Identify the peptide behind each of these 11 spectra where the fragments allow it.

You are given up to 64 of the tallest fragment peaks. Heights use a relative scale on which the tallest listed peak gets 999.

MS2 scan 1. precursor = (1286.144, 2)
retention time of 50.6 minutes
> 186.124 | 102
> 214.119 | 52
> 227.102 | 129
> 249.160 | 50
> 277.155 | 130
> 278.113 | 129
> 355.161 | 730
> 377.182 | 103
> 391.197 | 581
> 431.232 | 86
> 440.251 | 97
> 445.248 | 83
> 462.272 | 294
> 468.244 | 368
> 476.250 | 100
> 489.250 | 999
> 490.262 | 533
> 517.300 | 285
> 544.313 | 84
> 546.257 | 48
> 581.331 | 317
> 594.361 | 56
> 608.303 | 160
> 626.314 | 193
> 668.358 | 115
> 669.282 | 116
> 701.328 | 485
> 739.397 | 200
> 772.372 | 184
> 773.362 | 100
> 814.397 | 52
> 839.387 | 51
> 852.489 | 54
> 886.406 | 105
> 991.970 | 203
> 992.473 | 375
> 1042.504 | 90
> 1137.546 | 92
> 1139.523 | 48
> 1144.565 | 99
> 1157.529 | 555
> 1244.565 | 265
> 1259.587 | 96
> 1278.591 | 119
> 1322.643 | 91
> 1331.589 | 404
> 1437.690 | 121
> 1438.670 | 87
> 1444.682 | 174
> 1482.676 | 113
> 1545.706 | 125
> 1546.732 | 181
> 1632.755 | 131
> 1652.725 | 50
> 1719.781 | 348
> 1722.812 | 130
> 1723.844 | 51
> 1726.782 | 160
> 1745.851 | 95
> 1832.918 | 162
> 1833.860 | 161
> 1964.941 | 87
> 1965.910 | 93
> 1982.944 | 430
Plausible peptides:
* SAIPEQIISSTLSSPSSNAPDPC[Propionamide]AK (40%)
* another sequence or form (60%)
Precursor neutral mass: 2570.273 Da
Peak labels: {"355.16": "int PEQ", "468.24": "int IPEQ", "489.25": "y(4)", "581.33": "int PEQII", "608.30": "b(6)-H2O", "626.31": "b(6)", "668.36": "int PEQIIS", "701.33": "y(6)", "739.40": "b(7)", "772.37": "y(7)", "773.36": "y(15)(2+)", "852.49": "b(8)", "886.41": "y(8)", "1139.52": "y(11)-H2O", "1157.53": "y(11)", "1244.57": "y(12)", "1331.59": "y(13)", "1444.68": "y(14)", "1545.71": "y(15)", "1632.76": "y(16)", "1719.78": "y(17)"}

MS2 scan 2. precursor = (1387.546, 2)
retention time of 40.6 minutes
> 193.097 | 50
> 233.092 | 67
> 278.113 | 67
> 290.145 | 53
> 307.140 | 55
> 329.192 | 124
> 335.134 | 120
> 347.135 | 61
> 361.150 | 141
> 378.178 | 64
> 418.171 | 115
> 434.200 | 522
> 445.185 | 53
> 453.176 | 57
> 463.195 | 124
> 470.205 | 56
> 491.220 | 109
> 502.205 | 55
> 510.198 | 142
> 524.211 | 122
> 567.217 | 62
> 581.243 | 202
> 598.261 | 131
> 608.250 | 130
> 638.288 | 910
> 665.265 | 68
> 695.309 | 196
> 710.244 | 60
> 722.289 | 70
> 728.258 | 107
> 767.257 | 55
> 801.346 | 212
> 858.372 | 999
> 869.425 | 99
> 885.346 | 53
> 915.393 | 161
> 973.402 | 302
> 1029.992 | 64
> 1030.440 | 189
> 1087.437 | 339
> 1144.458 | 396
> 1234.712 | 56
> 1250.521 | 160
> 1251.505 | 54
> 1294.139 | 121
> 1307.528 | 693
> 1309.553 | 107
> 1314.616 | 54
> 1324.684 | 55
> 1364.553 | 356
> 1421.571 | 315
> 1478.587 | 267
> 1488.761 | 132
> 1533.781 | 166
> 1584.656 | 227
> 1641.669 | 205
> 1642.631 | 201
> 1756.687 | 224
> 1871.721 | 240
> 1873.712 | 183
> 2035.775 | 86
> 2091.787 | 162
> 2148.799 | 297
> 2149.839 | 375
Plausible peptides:
* GAYGGGYGGYDD[Carbamidomethyl]YNGYNDGYGFGSDR (60%)
* another sequence or form (40%)
Precursor neutral mass: 2773.077 Da
Peak labels: {"278.11": "int YN", "290.15": "y(2)", "335.13": "int YNG", "434.20": "y(4)", "445.19": "b(6)-H2O", "463.20": "b(6)", "608.25": "b(7)-H2O", "638.29": "y(6)", "665.27": "b(8)-H2O", "722.29": "b(9)-H2O", "801.35": "y(7)", "858.37": "y(8)", "885.35": "b(10)-H2O", "973.40": "y(9)", "1087.44": "y(10)", "1250.52": "y(11)", "1307.53": "y(12)", "1421.57": "y(13)", "1584.66": "y(14)", "1756.69": "y(15)", "1871.72": "y(16)", "2091.79": "y(18)", "2148.80": "y(19)"}

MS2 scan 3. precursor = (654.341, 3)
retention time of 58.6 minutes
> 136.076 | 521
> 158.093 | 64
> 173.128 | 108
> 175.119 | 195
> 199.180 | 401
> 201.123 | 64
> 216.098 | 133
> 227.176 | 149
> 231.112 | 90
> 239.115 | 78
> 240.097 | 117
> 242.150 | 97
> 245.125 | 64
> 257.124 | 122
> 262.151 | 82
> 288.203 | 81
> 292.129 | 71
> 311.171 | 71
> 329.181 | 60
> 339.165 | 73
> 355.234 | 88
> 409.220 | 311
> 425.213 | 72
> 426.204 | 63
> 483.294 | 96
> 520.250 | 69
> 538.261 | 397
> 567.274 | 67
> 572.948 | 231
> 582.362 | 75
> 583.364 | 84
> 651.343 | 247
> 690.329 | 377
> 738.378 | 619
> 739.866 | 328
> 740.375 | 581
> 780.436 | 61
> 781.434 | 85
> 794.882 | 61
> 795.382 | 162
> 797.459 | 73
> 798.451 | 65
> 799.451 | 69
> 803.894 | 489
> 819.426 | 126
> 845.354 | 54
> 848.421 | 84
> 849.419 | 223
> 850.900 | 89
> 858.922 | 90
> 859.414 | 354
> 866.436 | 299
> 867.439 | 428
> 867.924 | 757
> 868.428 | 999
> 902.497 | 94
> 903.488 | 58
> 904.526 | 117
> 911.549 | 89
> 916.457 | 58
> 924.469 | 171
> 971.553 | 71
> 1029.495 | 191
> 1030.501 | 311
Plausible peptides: none found
Precursor neutral mass: 1960.001 Da

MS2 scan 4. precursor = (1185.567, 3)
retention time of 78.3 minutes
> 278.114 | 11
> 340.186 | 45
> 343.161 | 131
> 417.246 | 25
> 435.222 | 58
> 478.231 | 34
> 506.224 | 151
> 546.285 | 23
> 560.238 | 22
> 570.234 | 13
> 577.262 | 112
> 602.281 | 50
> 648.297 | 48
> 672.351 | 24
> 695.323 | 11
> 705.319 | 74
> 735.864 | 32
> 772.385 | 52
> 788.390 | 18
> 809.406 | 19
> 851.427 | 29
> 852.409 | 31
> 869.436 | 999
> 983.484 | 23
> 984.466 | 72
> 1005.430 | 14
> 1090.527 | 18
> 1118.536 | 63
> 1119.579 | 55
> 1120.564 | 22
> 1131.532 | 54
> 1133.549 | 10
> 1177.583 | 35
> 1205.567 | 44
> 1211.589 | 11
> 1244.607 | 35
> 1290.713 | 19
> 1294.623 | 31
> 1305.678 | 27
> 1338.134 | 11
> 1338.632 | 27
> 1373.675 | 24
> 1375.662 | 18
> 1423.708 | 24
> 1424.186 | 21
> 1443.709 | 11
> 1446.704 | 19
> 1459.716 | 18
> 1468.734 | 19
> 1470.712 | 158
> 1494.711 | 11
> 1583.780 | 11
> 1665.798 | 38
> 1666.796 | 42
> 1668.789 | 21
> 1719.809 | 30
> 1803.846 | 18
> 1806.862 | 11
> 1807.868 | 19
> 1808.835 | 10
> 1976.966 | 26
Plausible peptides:
* MSVN[Deamidated]YAAGLSPYADKGKC[Carbamidomethyl]GLPEIFDPPEELER (80%)
* MSVNYAAGLSPYADKGKC[Carbamidomethyl]GLPEIFDPPEELER via the M+1 peak (10%)
The extra dalton could be deamidation or an isotope peak.
Taxon: Homo sapiens | Precursor neutral mass: 3553.679 Da
Peak labels for the leading candidate: {"340.19": "int LPE", "417.25": "y(3)", "435.22": "y(7)(2+)", "478.23": "int YADK", "546.29": "y(4)", "602.28": "int PEIFD", "695.32": "int PPEELE", "735.86": "y(12)(2+)", "772.39": "y(6)", "851.43": "y(7)-H2O", "852.41": "y(7)-NH3", "869.44": "y(7)", "984.47": "y(8)", "1131.53": "y(9)", "1244.61": "y(10)", "1373.68": "y(11)", "1470.71": "y(12)", "1583.78": "y(13)", "1668.79": "y(30)(2+)"}

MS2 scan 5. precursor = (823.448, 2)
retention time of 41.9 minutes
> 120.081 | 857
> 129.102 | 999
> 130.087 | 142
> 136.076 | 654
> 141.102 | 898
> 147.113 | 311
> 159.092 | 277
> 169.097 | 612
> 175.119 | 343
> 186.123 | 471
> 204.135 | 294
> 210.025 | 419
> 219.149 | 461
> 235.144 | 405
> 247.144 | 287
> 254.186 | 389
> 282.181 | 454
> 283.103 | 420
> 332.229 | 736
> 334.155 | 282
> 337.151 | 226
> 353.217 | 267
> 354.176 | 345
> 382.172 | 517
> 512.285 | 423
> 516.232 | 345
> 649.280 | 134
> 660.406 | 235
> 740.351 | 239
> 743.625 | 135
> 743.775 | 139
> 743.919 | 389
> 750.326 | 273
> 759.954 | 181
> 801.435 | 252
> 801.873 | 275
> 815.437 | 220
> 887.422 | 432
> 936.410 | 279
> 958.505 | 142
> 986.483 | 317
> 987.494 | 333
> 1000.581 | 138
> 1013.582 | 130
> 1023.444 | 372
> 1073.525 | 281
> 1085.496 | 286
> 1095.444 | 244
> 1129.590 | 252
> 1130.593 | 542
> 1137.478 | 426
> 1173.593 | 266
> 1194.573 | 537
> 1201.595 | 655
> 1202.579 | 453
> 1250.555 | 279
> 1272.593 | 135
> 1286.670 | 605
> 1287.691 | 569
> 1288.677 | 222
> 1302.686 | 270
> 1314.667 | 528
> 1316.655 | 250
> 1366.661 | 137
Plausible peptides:
* SRFWYFVSQLK[Carbamidomethyl]K (75%)
* another sequence or form (25%)
Precursor neutral mass: 1644.881 Da
Peak labels: {"120.08": "imm F", "129.10": "y(1)-H2O", "130.09": "y(1)-NH3", "136.08": "imm Y", "147.11": "y(1)", "159.09": "imm W", "332.23": "y(2)", "660.41": "y(5)", "740.35": "b(5)", "887.42": "b(6)", "986.48": "b(7)", "987.49": "b(7) isotope", "1073.53": "b(8)", "1286.67": "a(10)", "1314.67": "b(10)"}

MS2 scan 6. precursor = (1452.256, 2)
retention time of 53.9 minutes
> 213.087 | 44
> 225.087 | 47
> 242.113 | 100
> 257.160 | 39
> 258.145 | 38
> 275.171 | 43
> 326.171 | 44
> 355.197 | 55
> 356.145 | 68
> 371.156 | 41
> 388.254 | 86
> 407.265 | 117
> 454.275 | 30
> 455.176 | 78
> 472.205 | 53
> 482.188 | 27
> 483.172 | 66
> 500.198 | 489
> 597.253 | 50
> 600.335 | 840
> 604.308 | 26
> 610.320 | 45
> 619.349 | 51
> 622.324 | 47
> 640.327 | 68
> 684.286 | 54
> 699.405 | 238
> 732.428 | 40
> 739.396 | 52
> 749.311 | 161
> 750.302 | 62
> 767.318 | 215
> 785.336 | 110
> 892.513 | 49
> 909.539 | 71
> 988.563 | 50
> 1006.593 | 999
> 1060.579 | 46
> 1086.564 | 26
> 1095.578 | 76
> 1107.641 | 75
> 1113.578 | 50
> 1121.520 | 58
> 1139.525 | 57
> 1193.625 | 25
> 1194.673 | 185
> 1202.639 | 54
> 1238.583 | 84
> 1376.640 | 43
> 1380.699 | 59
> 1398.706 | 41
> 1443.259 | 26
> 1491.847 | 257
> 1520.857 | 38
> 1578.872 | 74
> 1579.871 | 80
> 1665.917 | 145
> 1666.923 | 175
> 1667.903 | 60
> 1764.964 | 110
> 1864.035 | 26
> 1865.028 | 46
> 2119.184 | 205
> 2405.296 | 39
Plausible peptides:
* [Carbamidomethyl]-SPEEPSTPGTVVSSPSISTPPIVPDIQK (70%)
* another sequence or form (30%)
Precursor neutral mass: 2902.497 Da
Peak labels: {"213.09": "int PD", "242.11": "b(2)", "257.16": "y(2)-H2O", "258.15": "y(2)-NH3", "275.17": "y(2)", "326.17": "int PDI", "355.20": "int PGTV", "356.15": "int PEE", "371.16": "b(3)", "388.25": "y(3)", "407.27": "int PPIV", "472.21": "a(4)", "482.19": "b(4)-H2O", "500.20": "b(4)", "597.25": "b(5)", "600.34": "y(5)", "619.35": "int PPIVPD", "684.29": "b(6)", "699.41": "y(6)", "767.32": "b(7)-H2O", "785.34": "b(7)", "892.51": "y(8)-NH3", "909.54": "y(8)", "1006.59": "y(9)", "1107.64": "y(10)", "1121.52": "b(11)-H2O", "1139.53": "b(11)", "1194.67": "y(11)", "1202.64": "y(24)(2+)", "1238.58": "b(12)", "1443.26": "precursor-H2O(2+)", "1491.85": "y(14)", "1578.87": "y(15)", "1579.87": "y(15) isotope", "1665.92": "y(16)", "1666.92": "y(16) isotope", "1764.96": "y(17)", "1864.04": "y(18)", "1865.03": "y(18) isotope", "2119.18": "y(21)"}

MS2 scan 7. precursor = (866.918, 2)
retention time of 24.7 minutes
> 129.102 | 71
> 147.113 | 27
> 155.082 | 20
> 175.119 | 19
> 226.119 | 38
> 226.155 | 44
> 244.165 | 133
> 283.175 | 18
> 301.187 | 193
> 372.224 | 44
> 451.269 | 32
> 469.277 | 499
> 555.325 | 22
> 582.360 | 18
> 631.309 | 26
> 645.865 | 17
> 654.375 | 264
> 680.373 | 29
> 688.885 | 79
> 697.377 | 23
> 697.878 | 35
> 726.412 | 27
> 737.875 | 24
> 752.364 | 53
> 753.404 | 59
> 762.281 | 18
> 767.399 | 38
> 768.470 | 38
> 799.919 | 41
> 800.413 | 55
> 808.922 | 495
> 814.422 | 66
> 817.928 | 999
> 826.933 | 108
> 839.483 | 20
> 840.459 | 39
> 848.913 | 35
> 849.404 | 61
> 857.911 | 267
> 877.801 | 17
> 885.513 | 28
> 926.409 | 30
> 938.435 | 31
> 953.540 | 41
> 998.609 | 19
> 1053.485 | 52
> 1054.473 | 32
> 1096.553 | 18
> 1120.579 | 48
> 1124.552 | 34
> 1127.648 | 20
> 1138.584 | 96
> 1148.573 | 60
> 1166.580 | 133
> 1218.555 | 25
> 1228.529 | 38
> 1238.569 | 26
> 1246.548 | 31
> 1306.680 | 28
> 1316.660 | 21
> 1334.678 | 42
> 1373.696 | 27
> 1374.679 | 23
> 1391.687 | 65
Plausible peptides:
* EES[Phospho]PTRINGSIPAGPK (99%)
Elemental formula: C70H118N21O28P | Taxon: Homo sapiens | Precursor neutral mass: 1731.821 Da | Order taken from the database: P4-T5, G9-S10
Peak labels: {"129.10": "y(1)-H2O", "147.11": "y(1)", "155.08": "int GP", "226.12": "int PAG", "226.16": "y(2)-H2O", "244.17": "y(2)", "283.18": "y(3)-H2O", "301.19": "y(3)", "372.22": "y(4)", "469.28": "y(5)", "555.33": "y(11)(2+)", "582.36": "y(6)", "645.87": "y(13)-NH3(2+)", "654.38": "y(13)(2+)", "688.89": "y(14)-H3PO4(2+)", "726.41": "y(8)", "737.88": "y(14)(2+)", "753.40": "y(15)-H3PO4(2+)", "762.28": "b(6)-H2O", "817.93": "precursor-H3PO4(2+)", "840.46": "y(9)", "857.91": "precursor-H2O(2+)", "953.54": "y(10)", "1166.58": "b(11)-H3PO4", "1246.55": "b(11)-H2O", "1334.68": "b(13)-H3PO4", "1391.69": "b(14)-H3PO4"}

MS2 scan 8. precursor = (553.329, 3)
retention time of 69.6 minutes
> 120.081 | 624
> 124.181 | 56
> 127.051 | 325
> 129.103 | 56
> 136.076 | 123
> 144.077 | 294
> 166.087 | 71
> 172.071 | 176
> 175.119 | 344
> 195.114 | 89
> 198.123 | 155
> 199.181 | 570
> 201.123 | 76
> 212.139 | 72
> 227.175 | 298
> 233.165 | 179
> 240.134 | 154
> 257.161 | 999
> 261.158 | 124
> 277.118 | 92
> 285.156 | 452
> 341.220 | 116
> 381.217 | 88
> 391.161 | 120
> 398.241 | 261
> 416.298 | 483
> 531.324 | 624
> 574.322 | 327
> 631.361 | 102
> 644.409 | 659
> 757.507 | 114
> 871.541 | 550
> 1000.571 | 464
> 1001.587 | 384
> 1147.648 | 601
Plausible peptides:
* [Carbamidomethyl]-NLLIFENLIDLKR (85%)
* another sequence or form (15%)
Elemental formula: C76H128N20O21 | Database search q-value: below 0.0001 | Taxon: Homo sapiens | Precursor neutral mass: 1656.965 Da | Order taken from the database: N7-L8, L11-K12
Peak labels: {"120.08": "imm F", "144.08": "a(1)", "172.07": "b(1)", "175.12": "y(1)", "199.18": "int LL-CO", "227.18": "int LL", "233.17": "int IF-CO", "257.16": "a(2)", "261.16": "int IF", "277.12": "int FE", "285.16": "b(2)", "341.22": "int NLI", "381.22": "b(3)-NH3", "391.16": "int FEN", "398.24": "b(3)", "416.30": "y(3)", "531.32": "y(4)", "574.32": "y(9)(2+)", "644.41": "y(5)", "871.54": "y(7)", "1000.57": "y(8)", "1147.65": "y(9)"}

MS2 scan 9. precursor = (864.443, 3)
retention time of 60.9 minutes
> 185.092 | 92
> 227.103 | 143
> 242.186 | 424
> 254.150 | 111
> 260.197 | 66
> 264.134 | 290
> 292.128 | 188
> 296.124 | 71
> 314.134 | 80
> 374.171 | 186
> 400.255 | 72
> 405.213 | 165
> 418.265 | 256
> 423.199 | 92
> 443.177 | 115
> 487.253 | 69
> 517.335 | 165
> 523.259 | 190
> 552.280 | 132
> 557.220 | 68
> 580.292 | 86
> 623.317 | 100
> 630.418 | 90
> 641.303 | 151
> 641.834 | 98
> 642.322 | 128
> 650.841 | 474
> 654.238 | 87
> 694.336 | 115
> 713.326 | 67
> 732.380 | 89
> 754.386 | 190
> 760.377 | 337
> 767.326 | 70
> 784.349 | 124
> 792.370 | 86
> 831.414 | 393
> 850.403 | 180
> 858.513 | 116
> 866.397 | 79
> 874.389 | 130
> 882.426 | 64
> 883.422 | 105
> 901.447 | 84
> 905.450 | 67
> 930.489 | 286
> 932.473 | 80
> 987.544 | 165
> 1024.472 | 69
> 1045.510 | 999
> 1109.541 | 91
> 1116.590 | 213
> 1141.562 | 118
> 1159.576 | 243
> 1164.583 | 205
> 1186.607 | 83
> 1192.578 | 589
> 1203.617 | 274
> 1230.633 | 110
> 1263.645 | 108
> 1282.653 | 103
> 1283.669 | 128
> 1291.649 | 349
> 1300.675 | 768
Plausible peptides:
* [Carbamidomethyl]-AYLFAHAVDFVPSEENNLVGTLK (75%)
* another sequence or form (25%)
Precursor neutral mass: 2590.307 Da
Peak labels: {"185.09": "int PS", "242.19": "y(2)-H2O", "260.20": "y(2)", "264.13": "a(2)", "292.13": "b(2)", "296.12": "int PSE-H2O", "314.13": "int PSE", "400.26": "y(4)-H2O", "405.21": "b(3)", "418.27": "y(4)", "423.20": "int HAVD", "443.18": "int PSEE", "517.34": "y(5)", "523.26": "b(9)(2+)", "552.28": "b(4)", "557.22": "int PSEEN", "623.32": "b(5)", "630.42": "y(6)", "641.83": "y(12)-H2O(2+)", "642.32": "y(12)-NH3(2+)", "650.84": "y(12)(2+)", "732.38": "a(6)", "760.38": "b(6)", "831.41": "b(7)", "930.49": "b(8)", "987.54": "y(9)", "1045.51": "b(9)", "1116.59": "y(10)", "1164.58": "a(10)", "1192.58": "b(10)", "1203.62": "y(11)", "1263.65": "a(11)", "1282.65": "y(12)-H2O", "1291.65": "b(11)", "1300.68": "y(12)"}

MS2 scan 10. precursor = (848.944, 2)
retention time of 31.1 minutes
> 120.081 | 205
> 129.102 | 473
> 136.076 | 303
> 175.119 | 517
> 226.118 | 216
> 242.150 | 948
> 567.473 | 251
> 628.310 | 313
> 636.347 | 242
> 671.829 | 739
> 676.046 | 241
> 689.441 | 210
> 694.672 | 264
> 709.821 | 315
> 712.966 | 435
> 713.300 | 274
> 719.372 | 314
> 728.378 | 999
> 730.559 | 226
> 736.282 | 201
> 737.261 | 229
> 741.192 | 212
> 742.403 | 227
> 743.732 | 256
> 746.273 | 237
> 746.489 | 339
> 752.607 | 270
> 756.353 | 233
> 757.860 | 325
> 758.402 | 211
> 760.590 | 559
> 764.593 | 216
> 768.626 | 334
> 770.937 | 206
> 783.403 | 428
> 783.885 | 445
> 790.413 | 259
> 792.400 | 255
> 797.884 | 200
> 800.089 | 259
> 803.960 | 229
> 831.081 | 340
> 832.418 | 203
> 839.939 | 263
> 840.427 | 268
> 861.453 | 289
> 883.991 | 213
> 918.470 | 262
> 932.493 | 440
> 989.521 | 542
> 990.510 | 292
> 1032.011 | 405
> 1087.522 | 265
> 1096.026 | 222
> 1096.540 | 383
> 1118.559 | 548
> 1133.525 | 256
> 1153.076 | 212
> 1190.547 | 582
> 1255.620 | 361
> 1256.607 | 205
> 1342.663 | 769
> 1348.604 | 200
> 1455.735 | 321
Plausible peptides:
* LQISHE[Carbamidomethyl]AAAC[Carbamidomethyl]ITGLR (50%)
* LQISH[Carbamidomethyl]EAAAC[Carbamidomethyl]ITGLR (15%)
* another sequence or form (35%)
The site of the modification is ambiguous.
Precursor neutral mass: 1695.873 Da
Peak labels for the leading candidate: {"175.12": "y(1)", "242.15": "b(2)", "628.31": "y(11)(2+)", "671.83": "y(12)(2+)", "719.37": "y(13)-H2O(2+)", "728.38": "y(13)(2+)", "783.40": "y(14)-H2O(2+)", "783.89": "y(14)-NH3(2+)", "790.41": "y(7)", "792.40": "y(14)(2+)", "839.94": "precursor-H2O(2+)", "840.43": "precursor-NH3(2+)", "861.45": "y(8)", "932.49": "y(9)", "1118.56": "y(10)", "1255.62": "y(11)", "1342.66": "y(12)", "1455.74": "y(13)"}

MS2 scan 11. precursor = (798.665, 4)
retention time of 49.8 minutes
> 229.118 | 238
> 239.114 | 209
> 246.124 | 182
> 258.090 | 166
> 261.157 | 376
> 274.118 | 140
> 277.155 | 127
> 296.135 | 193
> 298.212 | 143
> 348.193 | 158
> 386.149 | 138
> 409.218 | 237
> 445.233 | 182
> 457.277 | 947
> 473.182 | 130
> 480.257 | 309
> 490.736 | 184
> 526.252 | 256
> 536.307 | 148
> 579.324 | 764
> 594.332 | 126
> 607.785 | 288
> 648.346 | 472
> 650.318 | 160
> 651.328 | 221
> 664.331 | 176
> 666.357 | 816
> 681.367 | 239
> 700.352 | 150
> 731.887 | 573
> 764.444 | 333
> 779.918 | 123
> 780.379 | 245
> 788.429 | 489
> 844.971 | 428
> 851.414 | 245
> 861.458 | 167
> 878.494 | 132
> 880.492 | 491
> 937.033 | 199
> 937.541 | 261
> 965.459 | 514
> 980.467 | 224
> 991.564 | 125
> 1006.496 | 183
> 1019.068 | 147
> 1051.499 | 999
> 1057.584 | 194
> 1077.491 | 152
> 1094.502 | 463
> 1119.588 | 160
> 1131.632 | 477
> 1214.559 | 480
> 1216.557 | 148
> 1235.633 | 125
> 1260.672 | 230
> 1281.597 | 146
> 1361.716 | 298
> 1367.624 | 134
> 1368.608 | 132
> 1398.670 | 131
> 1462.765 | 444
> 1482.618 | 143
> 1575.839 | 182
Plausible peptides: unidentified
Precursor neutral mass: 3190.631 Da

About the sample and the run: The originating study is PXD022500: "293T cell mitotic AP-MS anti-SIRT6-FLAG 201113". Organism: Homo sapiens. Digest: trypsin. Acquired on Q Exactive HF with HCD.